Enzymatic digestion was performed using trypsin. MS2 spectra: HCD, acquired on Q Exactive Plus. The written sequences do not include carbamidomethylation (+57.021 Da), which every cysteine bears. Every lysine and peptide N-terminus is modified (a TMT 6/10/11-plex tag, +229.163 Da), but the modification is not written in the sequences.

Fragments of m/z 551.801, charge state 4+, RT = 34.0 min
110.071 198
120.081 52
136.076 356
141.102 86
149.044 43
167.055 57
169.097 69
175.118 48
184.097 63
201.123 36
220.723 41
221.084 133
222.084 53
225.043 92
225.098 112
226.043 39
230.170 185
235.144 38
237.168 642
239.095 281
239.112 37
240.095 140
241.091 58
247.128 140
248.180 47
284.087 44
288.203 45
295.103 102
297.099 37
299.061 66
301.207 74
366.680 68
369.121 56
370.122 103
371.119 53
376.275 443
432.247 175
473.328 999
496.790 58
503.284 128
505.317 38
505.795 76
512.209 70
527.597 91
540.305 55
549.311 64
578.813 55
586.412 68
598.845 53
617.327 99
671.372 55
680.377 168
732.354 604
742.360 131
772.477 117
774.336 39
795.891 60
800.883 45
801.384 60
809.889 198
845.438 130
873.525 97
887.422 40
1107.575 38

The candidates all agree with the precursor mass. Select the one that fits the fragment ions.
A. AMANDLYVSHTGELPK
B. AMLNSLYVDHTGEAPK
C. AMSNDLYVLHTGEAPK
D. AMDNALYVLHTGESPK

(A)
Series b and y, matched ions: 18 for A, 5 for B, 5 for C and 11 for D.

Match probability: 99%
Assignments:
* 110.071 = H immonium
* 136.076 = Y immonium
* 225.098 = internal SH
* 230.170 = cleaved tag
* 237.168 = y2++
* 239.112 = internal HT
* 301.207 = b1
* 376.275 = y1
* 432.247 = b2
* 473.328 = y2
* 496.790 = y7-H2O++
* 503.284 = b3
* 505.795 = y7++
* 540.305 = y8-H2O++
* 549.311 = y8++
* 586.412 = y3
* 598.845 = y9++
* 617.327 = b4
* 671.372 = y10-H2O++
* 680.377 = y10++
* 732.354 = b5
* 772.477 = y5
* 800.883 = b13-H2O++
* 801.384 = b13-NH3++
* 809.889 = b13++
* 845.438 = b6
* 873.525 = y6
* 1107.575 = b8